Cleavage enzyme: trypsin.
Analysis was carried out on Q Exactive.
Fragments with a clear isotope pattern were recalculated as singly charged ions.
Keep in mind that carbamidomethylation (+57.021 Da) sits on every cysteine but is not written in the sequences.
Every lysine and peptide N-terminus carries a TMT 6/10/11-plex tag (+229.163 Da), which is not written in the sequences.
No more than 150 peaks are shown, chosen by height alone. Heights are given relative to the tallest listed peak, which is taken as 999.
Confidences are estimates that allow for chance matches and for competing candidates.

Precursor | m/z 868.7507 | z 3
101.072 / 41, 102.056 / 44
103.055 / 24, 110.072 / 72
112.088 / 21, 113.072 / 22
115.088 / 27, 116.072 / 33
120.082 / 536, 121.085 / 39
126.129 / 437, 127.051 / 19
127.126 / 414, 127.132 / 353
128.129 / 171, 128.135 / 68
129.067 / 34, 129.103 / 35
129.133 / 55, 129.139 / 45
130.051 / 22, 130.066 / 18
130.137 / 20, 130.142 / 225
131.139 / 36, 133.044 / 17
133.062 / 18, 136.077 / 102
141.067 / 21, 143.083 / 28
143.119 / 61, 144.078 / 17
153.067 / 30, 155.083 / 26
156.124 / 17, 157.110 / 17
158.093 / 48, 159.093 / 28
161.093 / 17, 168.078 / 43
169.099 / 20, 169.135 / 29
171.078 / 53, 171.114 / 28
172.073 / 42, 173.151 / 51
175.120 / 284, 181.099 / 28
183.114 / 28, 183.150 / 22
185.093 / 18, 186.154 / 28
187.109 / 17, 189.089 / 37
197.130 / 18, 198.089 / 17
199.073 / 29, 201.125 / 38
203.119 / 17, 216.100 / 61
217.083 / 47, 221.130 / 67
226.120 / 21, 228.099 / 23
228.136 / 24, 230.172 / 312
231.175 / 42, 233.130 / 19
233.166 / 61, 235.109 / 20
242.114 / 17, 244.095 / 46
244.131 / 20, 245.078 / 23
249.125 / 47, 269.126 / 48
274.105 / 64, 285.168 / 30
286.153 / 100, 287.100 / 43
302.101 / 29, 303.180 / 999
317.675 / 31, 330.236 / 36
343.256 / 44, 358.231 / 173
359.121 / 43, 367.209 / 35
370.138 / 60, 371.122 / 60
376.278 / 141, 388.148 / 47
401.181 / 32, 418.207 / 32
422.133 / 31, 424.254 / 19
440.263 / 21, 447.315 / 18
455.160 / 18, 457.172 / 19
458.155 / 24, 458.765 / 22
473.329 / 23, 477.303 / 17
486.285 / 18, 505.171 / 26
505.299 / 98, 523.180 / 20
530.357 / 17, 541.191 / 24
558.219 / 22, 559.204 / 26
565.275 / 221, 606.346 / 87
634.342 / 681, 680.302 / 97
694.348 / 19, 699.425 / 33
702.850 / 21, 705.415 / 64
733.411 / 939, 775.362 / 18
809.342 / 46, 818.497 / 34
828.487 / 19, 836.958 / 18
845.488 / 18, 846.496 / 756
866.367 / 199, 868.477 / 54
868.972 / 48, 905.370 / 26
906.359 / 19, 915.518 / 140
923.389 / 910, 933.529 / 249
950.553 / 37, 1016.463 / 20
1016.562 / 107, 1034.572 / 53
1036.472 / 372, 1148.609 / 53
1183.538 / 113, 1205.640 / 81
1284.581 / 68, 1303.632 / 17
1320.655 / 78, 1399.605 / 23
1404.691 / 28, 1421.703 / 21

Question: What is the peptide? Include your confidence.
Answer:
1. QFEVLSTNGDTFLGGEDFDQR | near certain

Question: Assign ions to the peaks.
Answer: imm. Q (101.07) | imm. E (102.06) | imm. R-NH3 (112.09) | imm. F (120.08) | imm. F isotope (121.09) | tag reporter (126.13) | tag reporter (127.13) | tag reporter (127.13) | tag reporter (128.13) | tag reporter (128.14) | tag reporter (129.13) | tag reporter (129.14) | tag reporter (130.14) | tag reporter (130.14) | tag reporter (131.14) | internal LG-CO (143.12) | internal NG-CO (144.08) | y1-H2O (157.11) | y1-NH3 (158.09) | internal ST-CO (161.09) | internal ST-H2O (171.08) | internal LG (171.11) | internal NG (172.07) | y1 (175.12) | internal LS-H2O (183.11) | internal ST (189.09) | internal TN-H2O (198.09) | internal DT-H2O (199.07) | internal LS (201.13) | internal TN (216.10) | internal DT (217.08) | internal TF-CO (221.13) | internal LGG (228.14) | whole tag (230.17) | whole tag isotope (231.18) | internal DQ (244.10) | internal ED (245.08) | internal TF (249.13) | internal GDT (274.11) | y2-H2O (285.17) | y2-NH3 (286.15) | internal NGD (287.10) | internal GED (302.10) | y2 (303.18) | a1 (330.24) | b1 (358.23) | internal GGED (359.12) | internal TNGD (388.15) | y3-NH3 (401.18) | y3 (418.21) | a2 (477.30) | b2 (505.30) | y4 (565.28) | a3 (606.35) | b3 (634.34) | y5 (680.30) | a4 (705.42) | b4 (733.41) | y6 (809.34) | a5 (818.50) | b5-H2O (828.49) | b5 (846.50) | y7 (866.37) | y8-H2O (905.37) | y8-NH3 (906.36) | b6-H2O (915.52) | y8 (923.39) | b6 (933.53) | b7-H2O (1016.56) | b7 (1034.57) | y9 (1036.47) | b8 (1148.61) | y10 (1183.54) | b9 (1205.64) | y11 (1284.58) | b10-NH3 (1303.63) | b10 (1320.66) | y12 (1399.61) | b11-NH3 (1404.69) | b11 (1421.70)

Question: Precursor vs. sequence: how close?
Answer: Error in ppm: -1.5 (calculated m/z 868.7520).

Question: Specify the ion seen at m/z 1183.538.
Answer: m/z 1183.538 is due to y10, that is, the last 10 residues (FLGGEDFDQR), charge 1+.

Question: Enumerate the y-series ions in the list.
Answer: y1, y2, y3, y4, y5, y6, y7, y8, y9, y10, y11 and y12.